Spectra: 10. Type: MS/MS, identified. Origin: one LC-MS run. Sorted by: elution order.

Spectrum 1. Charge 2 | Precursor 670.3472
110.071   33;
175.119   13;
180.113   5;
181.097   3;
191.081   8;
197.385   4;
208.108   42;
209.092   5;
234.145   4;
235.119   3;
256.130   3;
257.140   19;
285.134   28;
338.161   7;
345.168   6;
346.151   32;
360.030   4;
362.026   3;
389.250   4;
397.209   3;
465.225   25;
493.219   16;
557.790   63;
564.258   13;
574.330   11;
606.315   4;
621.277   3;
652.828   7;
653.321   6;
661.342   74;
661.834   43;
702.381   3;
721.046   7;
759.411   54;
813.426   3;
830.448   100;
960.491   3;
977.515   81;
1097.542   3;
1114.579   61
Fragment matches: 175.119 (y1), 389.250 (y3), 574.330 (y5), 702.381 (y6), 759.411 (y7), 830.448 (y8), 977.515 (y9), 1114.579 (y10), 557.790 (y10++), 606.315 (y11++), 813.426 (y8-NH3), 960.491 (y9-NH3), 1097.542 (y10-NH3), 208.108 (b2-H2O), 209.092 (b2-NH3), 345.168 (b3-H2O), 346.151 (b3-NH3), 493.219 (b4-NH3), 564.258 (b5-NH3), 621.277 (b6-NH3), 661.342 (precursor-H2O++), 661.834 (precursor-NH3++), 235.119 (int(PH)), 257.140 (int(HF-CO)), 285.134 (int(HF)), 110.071 (imm H)
Top hit: QPHFAGQGQTLR
Conf.: very high, 99%
Formula: C58H90N20O17 | Monoisotopic mass: 1338.6793 Da | Precursor neutral mass: 1338.680 Da

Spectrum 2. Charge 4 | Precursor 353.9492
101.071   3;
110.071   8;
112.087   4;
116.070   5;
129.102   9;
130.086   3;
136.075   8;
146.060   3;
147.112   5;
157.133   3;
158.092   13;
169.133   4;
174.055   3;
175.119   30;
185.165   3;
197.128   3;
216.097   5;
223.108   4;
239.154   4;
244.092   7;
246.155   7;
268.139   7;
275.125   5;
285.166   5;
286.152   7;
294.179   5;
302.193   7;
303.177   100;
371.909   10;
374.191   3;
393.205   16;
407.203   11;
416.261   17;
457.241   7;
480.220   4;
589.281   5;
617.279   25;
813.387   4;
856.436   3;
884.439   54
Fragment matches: 175.119 (y1), 246.155 (y2), 303.177 (y3), 416.261 (y4), 244.092 (b2), 480.220 (b4), 617.279 (b5), 407.203 (b7++), 884.439 (b8), 158.092 (y1-NH3), 285.166 (y3-H2O), 286.152 (y3-NH3), 216.097 (a2), 589.281 (a5), 856.436 (a8), 169.133 (int(PV-CO)), 197.128 (int(PV)), 275.125 (int(HH)), 374.191 (int(VHH)), 110.071 (imm H), 112.087 (imm R-NH3)
Top hit: NEVHHPVAILGAR
Conf.: very high, 99%
Formula: C62H101N21O17 | Monoisotopic mass: 1411.7684 Da | Precursor neutral mass: 1411.768 Da

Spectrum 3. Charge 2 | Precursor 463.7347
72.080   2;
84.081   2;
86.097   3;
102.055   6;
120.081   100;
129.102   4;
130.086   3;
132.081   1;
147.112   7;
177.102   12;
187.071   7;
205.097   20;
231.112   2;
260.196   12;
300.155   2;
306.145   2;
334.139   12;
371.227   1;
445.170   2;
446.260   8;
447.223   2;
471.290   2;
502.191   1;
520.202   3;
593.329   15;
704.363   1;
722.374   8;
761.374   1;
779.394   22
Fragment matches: 147.112 (y1), 260.196 (y2), 446.260 (y4), 593.329 (y5), 722.374 (y6), 779.394 (y7), 205.097 (b2), 334.139 (b3), 129.102 (y1-H2O), 130.086 (y1-NH3), 371.227 (y3-H2O), 704.363 (y6-H2O), 177.102 (a2), 306.145 (a3), 187.071 (int(GE)), 300.155 (int(GEI)), 447.223 (int(FGEI)), 84.081 (imm K-NH3), 86.097 (imm L/I), 102.055 (imm E), 120.081 (imm F)
Top hit: FGEFGEIK
Conf.: very high, 99%
Formula: C44H63N9O13 | Monoisotopic mass: 925.4545 Da | Precursor neutral mass: 925.455 Da

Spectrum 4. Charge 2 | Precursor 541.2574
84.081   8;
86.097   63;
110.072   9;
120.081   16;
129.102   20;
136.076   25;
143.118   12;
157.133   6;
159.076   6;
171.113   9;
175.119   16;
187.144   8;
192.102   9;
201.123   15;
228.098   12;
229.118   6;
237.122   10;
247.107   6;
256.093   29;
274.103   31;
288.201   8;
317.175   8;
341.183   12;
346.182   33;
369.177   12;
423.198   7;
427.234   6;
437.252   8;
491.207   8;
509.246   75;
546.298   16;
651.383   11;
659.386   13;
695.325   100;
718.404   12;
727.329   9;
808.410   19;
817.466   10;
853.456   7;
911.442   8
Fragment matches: 175.119 (y1), 346.182 (y4), 509.246 (y5), 695.325 (y6), 808.410 (y7), 274.103 (b3), 256.093 (b3-H2O), 369.177 (b4-H2O), 159.076 (int(GT)), 86.097 (imm L/I), 136.076 (imm Y)
Top hit: DGTLWYGGGR
Conf.: very high, 99%
Formula: C48H68N14O15 | Monoisotopic mass: 1080.4989 Da | Precursor neutral mass: 1080.500 Da

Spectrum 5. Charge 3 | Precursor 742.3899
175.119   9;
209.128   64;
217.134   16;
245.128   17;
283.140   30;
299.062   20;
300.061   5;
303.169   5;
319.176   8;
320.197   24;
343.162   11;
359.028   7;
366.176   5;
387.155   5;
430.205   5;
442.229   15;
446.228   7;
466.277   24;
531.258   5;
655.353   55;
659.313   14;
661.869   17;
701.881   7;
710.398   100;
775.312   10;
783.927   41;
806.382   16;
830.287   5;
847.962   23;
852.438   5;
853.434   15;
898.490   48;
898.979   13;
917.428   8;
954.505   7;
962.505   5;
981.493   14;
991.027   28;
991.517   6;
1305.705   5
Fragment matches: 175.119 (y1), 466.277 (y4), 661.869 (y11++), 710.398 (y12++), 783.927 (y13++), 847.962 (y14++), 898.490 (y15++), 962.505 (y16++), 991.027 (y17++), 245.128 (b2), 430.205 (b4), 531.258 (b5), 659.313 (b6), 806.382 (b7), 1305.705 (y11-NH3), 701.881 (y12-NH3++), 217.134 (a2), 283.140 (int(PGQ))
Top hit: FPGQTQFPPQTQFVRPPPR
Conf.: very high, 99%
Formula: C104H153N29O26 | Monoisotopic mass: 2224.1542 Da | Precursor neutral mass: 2224.148 Da

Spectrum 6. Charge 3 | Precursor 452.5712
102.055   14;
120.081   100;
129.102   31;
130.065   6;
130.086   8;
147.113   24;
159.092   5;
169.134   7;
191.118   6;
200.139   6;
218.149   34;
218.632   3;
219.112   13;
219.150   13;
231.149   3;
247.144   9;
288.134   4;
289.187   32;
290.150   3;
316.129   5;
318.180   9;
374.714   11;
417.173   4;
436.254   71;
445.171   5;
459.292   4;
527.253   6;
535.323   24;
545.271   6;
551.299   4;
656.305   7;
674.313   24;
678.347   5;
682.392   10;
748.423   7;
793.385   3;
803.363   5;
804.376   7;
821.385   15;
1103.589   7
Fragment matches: 147.113 (y1), 218.149 (y2), 289.187 (y3), 436.254 (y4), 218.632 (y4++), 535.323 (y5), 682.392 (y6), 545.271 (b4), 674.313 (b5), 821.385 (b6), 129.102 (y1-H2O), 130.086 (y1-NH3), 200.139 (y2-H2O), 656.305 (b5-H2O), 803.363 (b6-H2O), 793.385 (a6), 191.118 (int(FA-CO)), 219.112 (int(FA)), 219.150 (int(FV-CO)), 247.144 (int(FV)), 288.134 (int(TW)), 290.150 (int(FAA)), 316.129 (int(WE)), 318.180 (int(VFA)), 417.173 (int(TWE)), 445.171 (int(WEE)), 102.055 (imm E), 120.081 (imm F), 159.092 (imm W)
Top hit: KTWEEFVFAAK
Conf.: very high, 99%
Formula: C66H94N14O17 | Monoisotopic mass: 1354.6921 Da | Precursor neutral mass: 1354.692 Da

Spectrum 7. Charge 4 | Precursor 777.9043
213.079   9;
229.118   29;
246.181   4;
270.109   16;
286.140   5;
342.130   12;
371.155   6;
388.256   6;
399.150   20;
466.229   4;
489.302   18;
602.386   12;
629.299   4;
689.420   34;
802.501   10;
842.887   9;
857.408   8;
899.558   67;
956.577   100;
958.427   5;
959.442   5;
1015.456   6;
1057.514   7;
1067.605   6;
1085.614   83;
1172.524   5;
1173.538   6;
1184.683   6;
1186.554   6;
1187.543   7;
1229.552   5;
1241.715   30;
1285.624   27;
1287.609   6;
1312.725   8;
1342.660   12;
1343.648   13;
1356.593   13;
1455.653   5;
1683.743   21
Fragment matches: 246.181 (y2), 388.256 (y4), 489.302 (y5), 602.386 (y6), 689.420 (y7), 802.501 (y8), 899.558 (y9), 956.577 (y10), 1085.614 (y11), 1184.683 (y12), 1241.715 (y13), 1312.725 (y14), 229.118 (b2), 857.408 (b8), 1186.554 (b11), 1285.624 (b12), 1342.660 (b13), 1683.743 (b16), 1067.605 (y11-H2O), 270.109 (int(GPD)), 286.140 (int(GVE)), 342.130 (int(PDE)), 399.150 (int(GPDE))
Top hit: IDVGYTAHPTMVGPDELAGVEGPLSITAAVK
Conf.: very high, 99%
Formula: C138H222N34O45S | Monoisotopic mass: 3107.5849 Da | Precursor neutral mass: 3107.588 Da

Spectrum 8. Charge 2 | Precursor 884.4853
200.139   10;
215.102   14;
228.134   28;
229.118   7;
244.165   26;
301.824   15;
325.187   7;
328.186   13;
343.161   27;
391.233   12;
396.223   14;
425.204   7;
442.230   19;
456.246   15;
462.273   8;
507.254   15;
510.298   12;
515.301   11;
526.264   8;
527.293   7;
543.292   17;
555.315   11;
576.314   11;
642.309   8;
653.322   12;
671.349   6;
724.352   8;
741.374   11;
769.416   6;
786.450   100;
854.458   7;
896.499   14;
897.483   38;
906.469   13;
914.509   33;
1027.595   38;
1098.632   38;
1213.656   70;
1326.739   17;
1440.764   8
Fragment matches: 244.165 (y2), 391.233 (y3), 462.273 (y4), 576.314 (y5), 786.450 (y7), 914.509 (y8), 1027.595 (y9), 1098.632 (y10), 1213.656 (y11), 1326.739 (y12), 1440.764 (y13), 215.102 (b2), 328.186 (b3), 442.230 (b4), 555.315 (b5), 741.374 (b7), 854.458 (b8), 769.416 (y7-NH3), 897.483 (y8-NH3), 425.204 (b4-NH3), 653.322 (b6-NH3), 724.352 (b7-NH3), 200.139 (int(LN-CO)), 228.134 (int(LN)), 229.118 (int(DL)), 325.187 (int(PLN)), 343.161 (int(DLN)), 396.223 (int(PLNA)), 456.246 (int(DLNL)), 543.292 (int(PLNAF))
Top hit: VDLNLDAIQPLNAFPK
Conf.: very high, 99%
Formula: C81H130N20O24 | Monoisotopic mass: 1766.9567 Da | Precursor neutral mass: 1766.956 Da

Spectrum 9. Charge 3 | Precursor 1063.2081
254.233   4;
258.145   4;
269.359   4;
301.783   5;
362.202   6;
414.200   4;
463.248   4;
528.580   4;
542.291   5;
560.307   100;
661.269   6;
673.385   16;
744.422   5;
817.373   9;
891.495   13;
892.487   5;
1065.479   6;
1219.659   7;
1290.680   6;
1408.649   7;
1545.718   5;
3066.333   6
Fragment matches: 362.202 (y3), 463.248 (y4), 560.307 (y5), 673.385 (y6), 744.422 (y7), 891.495 (y8), 1219.659 (y11), 1290.680 (y12), 258.145 (b3), 817.373 (b8), 1065.479 (b10), 1408.649 (b14), 542.291 (y5-H2O), 414.200 (int(PTSQ))
Top hit: SGIPSEM[Oxidation]VTFTAGNFASAIASQLFAIPTSQK
Conf.: high, 90%
Formula: C142H223N35O46S | Monoisotopic mass: 3186.5907 Da | Precursor neutral mass: 3186.602 Da

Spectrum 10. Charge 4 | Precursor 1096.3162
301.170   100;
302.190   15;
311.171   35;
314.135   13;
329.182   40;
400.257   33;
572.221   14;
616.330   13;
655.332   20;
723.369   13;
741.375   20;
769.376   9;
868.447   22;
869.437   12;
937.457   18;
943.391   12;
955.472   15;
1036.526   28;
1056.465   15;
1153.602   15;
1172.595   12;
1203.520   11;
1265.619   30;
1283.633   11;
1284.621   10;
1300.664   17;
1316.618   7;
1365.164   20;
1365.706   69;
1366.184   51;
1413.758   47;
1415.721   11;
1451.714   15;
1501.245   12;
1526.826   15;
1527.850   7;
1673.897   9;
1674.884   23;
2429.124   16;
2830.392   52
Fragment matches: 400.257 (y4), 616.330 (y6), 1172.595 (y11), 1300.664 (y12), 1413.758 (y13), 1526.826 (y14), 1673.897 (y15), 1365.164 (y24++), 2830.392 (y25), 1415.721 (y25++), 329.182 (b3), 741.375 (b7), 1283.633 (b12), 311.171 (b3-H2O), 723.369 (b7-H2O), 1265.619 (b12-H2O), 1365.706 (b13-NH3), 314.135 (int(PDT))
Top hit: NTLPDTVLENVSVVATPSEEELEELFIIQAEKLDTDVPGK
Conf.: high, 90%
Formula: C193H313N45O70 | Monoisotopic mass: 4381.2316 Da | Precursor neutral mass: 4381.236 Da

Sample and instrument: The sample was prepared from Sordaria macrospora. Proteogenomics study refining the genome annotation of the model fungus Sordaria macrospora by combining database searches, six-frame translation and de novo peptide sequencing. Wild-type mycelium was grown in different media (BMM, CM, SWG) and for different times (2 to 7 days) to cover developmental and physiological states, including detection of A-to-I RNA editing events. The sample: strain: R19027 (wild type); genotype: wild type; genome: PRJNA391581; material: mycelium; time: 7 days; medium: BMM liquid medium; method: trypsin digestion, pH 8. Enzymatic digestion was performed using trypsin.